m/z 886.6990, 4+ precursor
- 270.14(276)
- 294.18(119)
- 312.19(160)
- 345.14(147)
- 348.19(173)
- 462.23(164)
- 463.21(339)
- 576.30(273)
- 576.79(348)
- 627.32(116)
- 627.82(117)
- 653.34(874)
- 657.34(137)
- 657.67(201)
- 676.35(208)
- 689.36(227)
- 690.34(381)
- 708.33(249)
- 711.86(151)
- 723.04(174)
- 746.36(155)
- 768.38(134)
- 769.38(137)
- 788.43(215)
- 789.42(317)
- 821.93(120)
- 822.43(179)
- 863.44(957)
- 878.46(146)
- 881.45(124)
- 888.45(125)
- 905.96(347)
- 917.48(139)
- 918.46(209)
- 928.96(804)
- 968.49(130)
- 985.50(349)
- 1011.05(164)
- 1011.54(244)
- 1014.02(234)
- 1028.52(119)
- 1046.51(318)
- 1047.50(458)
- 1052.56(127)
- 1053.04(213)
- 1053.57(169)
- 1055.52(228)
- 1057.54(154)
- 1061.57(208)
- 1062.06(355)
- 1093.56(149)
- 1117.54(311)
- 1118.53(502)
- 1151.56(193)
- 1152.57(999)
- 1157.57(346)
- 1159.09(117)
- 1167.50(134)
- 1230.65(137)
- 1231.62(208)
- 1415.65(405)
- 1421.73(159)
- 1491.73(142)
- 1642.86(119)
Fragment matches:
ion	m/z
y4	348.19
y5 +N	462.23
y7 +NL	689.36
y8 +V	788.43
y9 +E	917.48
y10 +E	1046.51
y11 +A	1117.54
y12 +L	1230.65
b16++	863.44
b17++ +M	928.96
b18++ +L	985.50
b18+++	657.34
b19++ +G	1014.02
b19+++	676.35
b20++ +S	1057.54
b22++ +AE	1157.57
y10-H2O	1028.52
y27-NH3++	1415.65
b18+++ 13C	657.67
Peptide call: TIGTKPVAHIDQFTTDMLGSAELAEEVNLNGSGK - 90%
Molecular formula: C152H247N41O54S
Theoretical neutral mass: 3542.7563 Da
Precursor mass error: +3.0 ppm
Intensity explained: 34%
Bond coverage: 13 of 33
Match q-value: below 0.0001
Measured neutral mass: 3542.767 Da
Stretches of unproven order: T1-D16, A21-E22, N28-L29, G31-K34
Likely interfering peptide: ESQLAHIKDEPPPLSPAPLTPATPSSLDPFFSR, charge 4, m/z 886.46; its peaks: b3 345.14, y5 653.34, y7 881.45, y9 1055.52, y10 1152.57

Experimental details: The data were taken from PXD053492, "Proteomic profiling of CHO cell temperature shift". organism=Cricetulus griseus. Sample conditions: strain: CHO-K1 (monoclonal antibody producing); material: cells; medium: SFM-II; treatment: temperature shift to 31 °C. Proteins were proteolysed with trypsin. The instrument was Orbitrap Eclipse, and the fragmentation method was HCD.